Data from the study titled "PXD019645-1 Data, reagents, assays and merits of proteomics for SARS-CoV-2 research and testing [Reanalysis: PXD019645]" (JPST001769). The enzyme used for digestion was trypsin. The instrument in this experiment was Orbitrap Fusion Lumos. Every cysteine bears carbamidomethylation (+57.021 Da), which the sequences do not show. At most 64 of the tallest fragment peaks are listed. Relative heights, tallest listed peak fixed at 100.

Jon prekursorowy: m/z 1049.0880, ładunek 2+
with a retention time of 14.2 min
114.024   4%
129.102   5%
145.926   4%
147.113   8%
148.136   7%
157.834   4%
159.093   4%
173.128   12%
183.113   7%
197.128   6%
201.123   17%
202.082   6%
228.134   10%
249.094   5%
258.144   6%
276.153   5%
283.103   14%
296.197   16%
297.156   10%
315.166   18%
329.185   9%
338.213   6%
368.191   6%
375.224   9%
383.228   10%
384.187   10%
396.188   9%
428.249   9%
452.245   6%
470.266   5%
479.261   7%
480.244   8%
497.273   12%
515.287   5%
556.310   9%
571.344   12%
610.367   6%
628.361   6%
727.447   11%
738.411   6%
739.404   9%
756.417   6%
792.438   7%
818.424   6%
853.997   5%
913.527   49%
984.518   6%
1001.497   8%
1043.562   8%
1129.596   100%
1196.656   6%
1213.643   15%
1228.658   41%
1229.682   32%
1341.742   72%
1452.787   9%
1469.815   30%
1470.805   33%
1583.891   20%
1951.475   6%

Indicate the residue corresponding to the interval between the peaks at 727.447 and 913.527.
Between the peaks lies a gap of 186.080, matching tryptophan (W), for which the residue mass is 186.079.

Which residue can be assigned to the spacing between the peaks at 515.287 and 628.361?
The distance between the peaks is 113.074, which fits the residue mass of leucine or isoleucine (L/I), 113.084.

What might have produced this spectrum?
LSLNSLQLVSEWRPVVEK (very high, 99%)

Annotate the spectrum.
{"129.102": "y1-H2O", "147.113": "y1", "159.093": "immonium W", "173.128": "a2", "183.113": "b2-H2O", "197.128": "int. PV", "201.123": "b2", "202.082": "int. NS", "228.134": "int. LN", "258.144": "y2-H2O", "276.153": "y2", "296.197": "b3-H2O", "297.156": "int. SLN-H2O", "315.166": "int. SLN", "375.224": "y3", "428.249": "b4", "497.273": "b5-H2O", "515.287": "b5", "571.344": "y5", "610.367": "b6-H2O", "628.361": "b6", "727.447": "y6", "738.411": "b7-H2O", "739.404": "b7-NH3", "756.417": "b7", "913.527": "y7", "1129.596": "y9", "1228.658": "y10", "1341.742": "y11", "1452.787": "y12-NH3", "1469.815": "y12"}

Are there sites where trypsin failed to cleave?
No, none.